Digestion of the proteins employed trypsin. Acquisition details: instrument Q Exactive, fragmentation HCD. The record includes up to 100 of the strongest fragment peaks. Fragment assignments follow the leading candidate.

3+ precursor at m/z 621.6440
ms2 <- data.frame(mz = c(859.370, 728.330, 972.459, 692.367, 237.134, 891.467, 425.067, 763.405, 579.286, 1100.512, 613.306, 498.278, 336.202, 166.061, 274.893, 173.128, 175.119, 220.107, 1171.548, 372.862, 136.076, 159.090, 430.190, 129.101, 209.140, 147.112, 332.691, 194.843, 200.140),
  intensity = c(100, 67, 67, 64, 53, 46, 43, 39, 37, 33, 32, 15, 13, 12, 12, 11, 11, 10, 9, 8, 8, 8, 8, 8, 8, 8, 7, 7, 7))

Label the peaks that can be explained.
| m/z | ion |
|---|---|
| 175.119 | y1 +R |
| 498.278 | y4 +SHV |
| 613.306 | y5 +D |
| 728.330 | y6 +D |
| 859.370 | y7 +M |
| 430.190 | y7^2 |
| 972.459 | y8 +L |
| 1100.512 | y9 +Q |
| 1171.548 | y10 +A |
| 237.134 | b2 +VH |
| 336.202 | b3 +V |
| 579.286 | b5 +EN |
| 692.367 | b6 +L |
| 763.405 | b7 +A |
| 891.467 | b8 +Q |
| 209.140 | a2 |

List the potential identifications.
VHVENLAQLMDDSHVR, near certain

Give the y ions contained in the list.
y1, y4, y5, y6, y7, y8, y9 and y10.

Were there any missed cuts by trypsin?
No.